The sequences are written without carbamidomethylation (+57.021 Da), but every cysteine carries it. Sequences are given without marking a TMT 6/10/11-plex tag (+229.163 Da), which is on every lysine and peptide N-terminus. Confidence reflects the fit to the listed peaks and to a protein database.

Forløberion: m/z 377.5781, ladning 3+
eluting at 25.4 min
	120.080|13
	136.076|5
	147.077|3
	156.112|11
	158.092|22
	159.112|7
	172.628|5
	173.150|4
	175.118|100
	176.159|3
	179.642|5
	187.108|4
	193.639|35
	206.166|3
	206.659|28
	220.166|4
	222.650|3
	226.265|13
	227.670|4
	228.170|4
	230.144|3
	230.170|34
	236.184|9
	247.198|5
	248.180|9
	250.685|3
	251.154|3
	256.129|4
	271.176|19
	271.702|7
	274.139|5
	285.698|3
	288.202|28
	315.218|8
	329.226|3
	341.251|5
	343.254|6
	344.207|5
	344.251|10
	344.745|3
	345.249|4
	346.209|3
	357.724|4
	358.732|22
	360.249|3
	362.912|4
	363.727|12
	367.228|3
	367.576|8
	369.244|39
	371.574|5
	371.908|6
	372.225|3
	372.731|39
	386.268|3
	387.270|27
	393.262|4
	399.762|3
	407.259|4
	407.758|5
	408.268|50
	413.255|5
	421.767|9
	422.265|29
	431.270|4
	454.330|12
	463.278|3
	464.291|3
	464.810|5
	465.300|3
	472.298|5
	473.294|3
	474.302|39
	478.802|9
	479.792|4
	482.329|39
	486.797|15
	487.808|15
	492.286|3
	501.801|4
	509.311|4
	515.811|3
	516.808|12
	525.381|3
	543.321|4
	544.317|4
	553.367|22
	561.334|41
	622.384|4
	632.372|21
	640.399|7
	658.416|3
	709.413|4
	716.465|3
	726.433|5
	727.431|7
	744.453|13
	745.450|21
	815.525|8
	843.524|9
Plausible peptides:
- RLASSVLR (confidence 0.99)
Modifications: only the fixed ones; Mass error: -0.8 ppm; Share of listed intensity explained: 56%; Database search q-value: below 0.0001; From protein: Large ribosomal subunit protein eL19 (RPL19, P84098); Taxon: Homo sapiens; Observed mass: 1129.712 Da
Annotated peaks: 158.092 is y1-NH3+; 159.112 is internal SV-CO; 175.118 is y1+; 187.108 is internal SV; 193.639 is b1++; 230.170 is tag ion; 256.129 is internal SSV-H2O; 271.176 is y2-NH3+; 274.139 is internal SSV; 285.698 is b3++; 288.202 is y2+; 363.727 is b5-H2O++; 371.574 is p-H2O+++; 371.908 is p-H2O+++ isotope; 372.731 is b5++; 386.268 is b1+; 387.270 is y3+; 422.265 is b6++; 474.302 is y4+; 478.802 is b7++; 482.329 is b2-NH3+; 543.321 is y5-H2O+; 553.367 is b3-NH3+; 561.334 is y5+; 632.372 is y6+; 640.399 is b4-NH3+; 727.431 is b5-NH3+; 744.453 is b5+; 745.450 is y7+; 815.525 is a6+; 843.524 is b6+

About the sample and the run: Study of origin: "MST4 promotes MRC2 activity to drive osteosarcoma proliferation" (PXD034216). Sample species: Homo sapiens. Sample details: strain: SaOS-2; material: osteosarcoma cells; tmt mix: MST4 overexpression and empty vector control, three replicates each. The proteins underwent trypsin digestion. Fragmentation: HCD; instrument: Orbitrap Fusion.